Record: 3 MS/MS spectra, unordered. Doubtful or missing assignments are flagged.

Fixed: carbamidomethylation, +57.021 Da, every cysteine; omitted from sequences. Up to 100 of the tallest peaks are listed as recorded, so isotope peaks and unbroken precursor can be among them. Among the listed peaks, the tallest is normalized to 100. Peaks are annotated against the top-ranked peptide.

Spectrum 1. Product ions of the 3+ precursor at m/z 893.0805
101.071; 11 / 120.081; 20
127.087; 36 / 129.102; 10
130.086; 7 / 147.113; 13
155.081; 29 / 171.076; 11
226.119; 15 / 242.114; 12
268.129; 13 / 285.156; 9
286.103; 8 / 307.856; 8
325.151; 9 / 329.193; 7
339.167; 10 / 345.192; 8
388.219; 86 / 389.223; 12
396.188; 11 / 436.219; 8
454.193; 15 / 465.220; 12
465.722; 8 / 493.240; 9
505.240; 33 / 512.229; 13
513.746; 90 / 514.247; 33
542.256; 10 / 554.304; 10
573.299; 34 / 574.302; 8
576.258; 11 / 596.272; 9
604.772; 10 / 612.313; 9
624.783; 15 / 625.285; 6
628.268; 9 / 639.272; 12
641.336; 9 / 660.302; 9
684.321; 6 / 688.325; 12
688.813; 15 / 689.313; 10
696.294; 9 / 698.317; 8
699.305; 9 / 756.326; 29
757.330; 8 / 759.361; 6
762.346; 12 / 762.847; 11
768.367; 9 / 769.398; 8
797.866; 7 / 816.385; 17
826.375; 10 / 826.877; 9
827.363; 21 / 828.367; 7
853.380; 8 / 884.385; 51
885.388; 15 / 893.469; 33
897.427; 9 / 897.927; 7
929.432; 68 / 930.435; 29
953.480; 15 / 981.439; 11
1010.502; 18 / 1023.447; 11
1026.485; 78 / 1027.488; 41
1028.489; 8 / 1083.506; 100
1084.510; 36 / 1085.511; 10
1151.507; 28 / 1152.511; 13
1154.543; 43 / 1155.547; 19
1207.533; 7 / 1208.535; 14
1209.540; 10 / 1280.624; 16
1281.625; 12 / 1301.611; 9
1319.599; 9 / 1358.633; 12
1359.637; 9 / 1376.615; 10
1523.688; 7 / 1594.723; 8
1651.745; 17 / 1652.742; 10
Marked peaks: y1 147.11; y4 388.22; y6 573.30; y7 688.33; y8 759.36; y9 816.39; y10 929.43; y10^2 465.22; y11 1026.49; y11^2 513.75; y12 1083.51; y12^2 542.26; y13 1154.54; y14 1301.61; y15 1358.63; y20^2 897.43; b3 242.11; b8 756.33; b9 827.36; b10 884.39; b11 981.44; b13 1151.51; b13^2 576.26; b14^2 624.78; b15 1319.60; b15^2 660.30; b16 1376.62; b16^2 688.81; b17 1523.69; b17^2 762.35; b18 1594.72; b18^2 797.87; b19 1651.75; b19^2 826.38; y1-H2O 129.10; y1-NH3 130.09; a2 101.07; int. GP-CO 127.09; int. GP 155.08; int. P[+15.9949]G 171.08; int. AGP 226.12; int. GPP[+15.9949] 268.13; int. P[+15.9949]GD 286.10; int. GPP[+15.9949]G 325.15; int. AGPP[+15.9949] 339.17; int. P[+15.9949]GPAG 396.19; int. PP[+15.9949]GPA 436.22; int. PP[+15.9949]GAD 454.19; int. PP[+15.9949]GPAG 493.24; int. P[+15.9949]GDRGE 628.27; Imm-F 120.08; y4 isotope 389.22; y10^2 isotope 465.72; y11^2 isotope 514.25; y6 isotope 574.30; b14^2 isotope 625.29; b16^2 isotope 689.31; b8 isotope 757.33; b17^2 isotope 762.85; b19^2 isotope 826.88; b9 isotope 828.37; b10 isotope 885.39; y20^2 isotope 897.93; y10 isotope 930.44; y11 isotope 1027.49; y11 2nd isotope 1028.49; y12 isotope 1084.51; y12 2nd isotope 1085.51; b13 isotope 1152.51; y13 isotope 1155.55; y15 isotope 1359.64; b19 isotope 1652.74
Peptide: GAP[+15.9949]GDRGEAGPP[+15.9949]GPAGFAGPP[+15.9949]GADGQP[+15.9949]GAK (confidence 0.65) / anything else (confidence 0.35)

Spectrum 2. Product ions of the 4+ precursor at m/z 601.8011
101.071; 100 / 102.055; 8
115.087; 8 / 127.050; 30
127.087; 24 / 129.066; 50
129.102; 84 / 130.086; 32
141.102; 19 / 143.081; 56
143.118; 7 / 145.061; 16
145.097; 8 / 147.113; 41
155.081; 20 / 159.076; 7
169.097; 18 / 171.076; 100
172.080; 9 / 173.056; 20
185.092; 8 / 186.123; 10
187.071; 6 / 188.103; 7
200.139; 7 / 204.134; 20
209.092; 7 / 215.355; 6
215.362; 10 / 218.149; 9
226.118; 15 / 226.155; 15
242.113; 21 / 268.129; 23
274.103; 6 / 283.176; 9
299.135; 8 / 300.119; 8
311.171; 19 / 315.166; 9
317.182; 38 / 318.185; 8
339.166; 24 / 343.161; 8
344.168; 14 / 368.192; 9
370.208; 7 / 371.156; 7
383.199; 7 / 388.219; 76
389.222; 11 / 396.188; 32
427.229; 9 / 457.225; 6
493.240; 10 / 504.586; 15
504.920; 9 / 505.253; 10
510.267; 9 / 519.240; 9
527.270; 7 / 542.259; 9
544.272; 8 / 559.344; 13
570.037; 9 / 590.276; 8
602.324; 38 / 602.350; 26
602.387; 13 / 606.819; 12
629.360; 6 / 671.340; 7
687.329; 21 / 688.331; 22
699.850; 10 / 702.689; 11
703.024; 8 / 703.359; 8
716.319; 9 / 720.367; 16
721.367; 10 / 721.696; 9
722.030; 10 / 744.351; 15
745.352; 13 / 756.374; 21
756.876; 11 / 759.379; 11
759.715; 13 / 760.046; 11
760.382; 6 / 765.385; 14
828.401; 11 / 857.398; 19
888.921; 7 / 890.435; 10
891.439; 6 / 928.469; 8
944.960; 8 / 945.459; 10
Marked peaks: y1 147.11; y2 218.15; y4 388.22; y7 629.36; y10 928.47; y13^2 606.82; y14^2 671.34; y15^2 699.85; y16^2 756.37; y16^3 504.59; y18^2 828.40; y23^3 702.69; y25^3 759.38; b2 129.07; b3 242.11; b4 299.14; b5 396.19; y1-H2O 129.10; y1-NH3 130.09; y2-H2O 200.14; y4-H2O 370.21; a2 101.07; a5 368.19; int. GPA 226.12; int. P[+15.9949]GP 268.13; int. GPK 283.18; int. P[+15.9949]GE 300.12; int. AP[+15.9949]GP 339.17; int. P[+15.9949]GEA 371.16; int. P[+15.9949]GPAGP 493.24; Imm-E 102.06; y4 isotope 389.22; y16^3 isotope 504.92; y16^3 2nd isotope 505.25; y23^3 isotope 703.02; y23^3 2nd isotope 703.36; y16^2 isotope 756.88; y25^3 isotope 759.72; y25^3 2nd isotope 760.05; y25^3 3rd isotope 760.38
Peptide: GAP[+15.9949]GPAGPKGSP[+15.9949]GEAGRP[+15.9949]GEAGLP[+15.9949]GAK (confidence 0.65) / anything else (confidence 0.35)

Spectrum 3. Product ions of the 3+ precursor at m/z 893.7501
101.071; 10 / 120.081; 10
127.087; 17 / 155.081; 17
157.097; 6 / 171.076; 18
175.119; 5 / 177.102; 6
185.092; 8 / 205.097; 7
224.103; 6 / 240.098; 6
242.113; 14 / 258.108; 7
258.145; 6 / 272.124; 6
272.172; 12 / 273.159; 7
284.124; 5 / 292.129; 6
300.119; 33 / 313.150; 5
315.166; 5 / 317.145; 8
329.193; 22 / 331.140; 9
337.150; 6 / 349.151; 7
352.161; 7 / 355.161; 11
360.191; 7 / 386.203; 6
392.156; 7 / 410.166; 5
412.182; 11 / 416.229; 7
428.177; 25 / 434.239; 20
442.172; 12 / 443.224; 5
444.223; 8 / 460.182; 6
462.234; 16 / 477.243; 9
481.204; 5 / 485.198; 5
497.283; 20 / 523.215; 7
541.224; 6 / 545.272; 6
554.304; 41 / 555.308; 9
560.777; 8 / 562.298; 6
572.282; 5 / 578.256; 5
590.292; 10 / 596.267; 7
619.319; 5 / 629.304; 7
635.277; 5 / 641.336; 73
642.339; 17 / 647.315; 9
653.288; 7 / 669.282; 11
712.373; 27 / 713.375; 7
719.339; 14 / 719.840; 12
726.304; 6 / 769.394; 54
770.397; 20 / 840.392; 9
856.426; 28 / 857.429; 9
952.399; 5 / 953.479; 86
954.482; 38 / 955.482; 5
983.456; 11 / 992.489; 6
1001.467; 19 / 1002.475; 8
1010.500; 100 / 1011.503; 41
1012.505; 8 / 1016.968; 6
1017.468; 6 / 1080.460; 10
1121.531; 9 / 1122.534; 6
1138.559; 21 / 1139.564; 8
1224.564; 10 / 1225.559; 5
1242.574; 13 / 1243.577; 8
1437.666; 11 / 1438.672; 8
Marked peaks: y1 175.12; y2 272.17; y3 329.19; y5 497.28; y6 554.30; y7 641.34; y8 712.37; y9 769.39; y10 856.43; y11 953.48; y11^2 477.24; y12 1010.50; y13 1138.56; y16 1437.67; y16^2 719.34; y23^2 1016.97; b2 205.10; b3 292.13; b4 349.15; b5 462.23; b6 590.29; b7 647.32; b11 1001.47; b14 1242.57; y12-H2O 992.49; y13-NH3 1121.53; y13-H2O^2 560.78; b4-H2O 331.14; b5-H2O 444.22; b6-H2O 572.28; b7-H2O 629.30; b9-NH3 840.39; b11-H2O 983.46; b14-H2O 1224.56; a2 177.10; a5 434.24; a6 562.30; a7 619.32; int. GP-CO 127.09; int. GP 155.08; int. SP-CO 157.10; int. P[+15.9949]G 171.08; int. SP 185.09; int. GSP-H2O 224.10; int. EQ-H2O 240.10; int. GSP 242.11; int. EQ 258.11; int. SGL 258.15; int. P[+15.9949]GE 300.12; int. PSGA 313.15; int. PP[+15.9949]GS 355.16; int. SGLQ 386.20; int. EQGP 412.18; int. P[+15.9949]GEQ 428.18; int. P[+15.9949]GEQG 485.20; int. PGSP[+15.9949]GE 541.22; Imm-Q 101.07; Imm-F 120.08; y6 isotope 555.31; y7 isotope 642.34; y8 isotope 713.38; y16^2 isotope 719.84; y9 isotope 770.40; y10 isotope 857.43; y11 isotope 954.48; y11 2nd isotope 955.48; b11 isotope 1002.48; y12 isotope 1011.50; y12 2nd isotope 1012.51; y23^2 isotope 1017.47; y13-NH3 isotope 1122.53; y13 isotope 1139.56; b14-H2O isotope 1225.56; b14 isotope 1243.58; y16 isotope 1438.67
Peptide: GFSGLQGPP[+15.9949]GSPGSP[+15.9949]GEQGPSGASGPAGPR (confidence 0.70) / anything else (confidence 0.30)

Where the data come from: The study covers Homo sapiens and Mus musculus. Enzyme used for proteolysis: trypsin. The mass spectrometer was LTQ Orbitrap Velos.